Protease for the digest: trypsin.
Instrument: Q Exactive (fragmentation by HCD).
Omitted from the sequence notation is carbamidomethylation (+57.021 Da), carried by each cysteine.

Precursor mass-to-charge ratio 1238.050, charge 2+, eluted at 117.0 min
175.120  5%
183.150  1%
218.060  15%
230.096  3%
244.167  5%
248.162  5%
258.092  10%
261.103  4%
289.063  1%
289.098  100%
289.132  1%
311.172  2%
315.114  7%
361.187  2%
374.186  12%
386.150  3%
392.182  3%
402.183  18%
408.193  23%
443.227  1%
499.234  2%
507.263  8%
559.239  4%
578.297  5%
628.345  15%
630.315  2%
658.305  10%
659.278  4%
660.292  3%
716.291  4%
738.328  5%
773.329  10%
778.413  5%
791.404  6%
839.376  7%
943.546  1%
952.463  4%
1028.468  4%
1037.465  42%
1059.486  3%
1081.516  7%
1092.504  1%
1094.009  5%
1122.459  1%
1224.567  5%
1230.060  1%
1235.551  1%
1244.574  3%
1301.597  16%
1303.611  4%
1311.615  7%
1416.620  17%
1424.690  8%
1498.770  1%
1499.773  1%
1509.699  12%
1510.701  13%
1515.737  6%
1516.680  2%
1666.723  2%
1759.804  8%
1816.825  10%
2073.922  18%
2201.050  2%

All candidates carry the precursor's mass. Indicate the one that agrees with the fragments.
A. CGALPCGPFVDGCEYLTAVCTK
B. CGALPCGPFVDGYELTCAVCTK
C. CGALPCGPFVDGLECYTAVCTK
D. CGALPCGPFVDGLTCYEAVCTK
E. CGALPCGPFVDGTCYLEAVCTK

B - CGALPCGPFVDGYELTCAVCTK. Per candidate, the matched b and y ions number 18 for A, 22 for B, 18 for C, 18 for D and 18 for E.

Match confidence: almost certain
Assignments:
* 289.10 = b3
* 1037.47 = y18^2
* 408.19 = y3
* 2073.92 = y18
* 402.18 = b4
* 1416.62 = y12
* 1301.60 = y11
* 218.06 = b2
* 374.19 = a4
* 658.31 = internal PCGPFV
* 1816.83 = y16
* 258.09 = internal PC
* 1759.80 = y15
* 507.26 = y4
* 315.11 = internal PCG
* 839.38 = y7
* 1081.52 = y9
* 1094.01 = y19^2
* 738.33 = y6
* 248.16 = y2
* 578.30 = y5
* 716.29 = b7
* 952.46 = y8
* 261.10 = a3
* 559.24 = internal PCGPF
* 1028.47 = y18-H2O^2
* 1244.57 = y10
* 1059.49 = b10
* 230.10 = internal PC-CO
* 499.23 = b5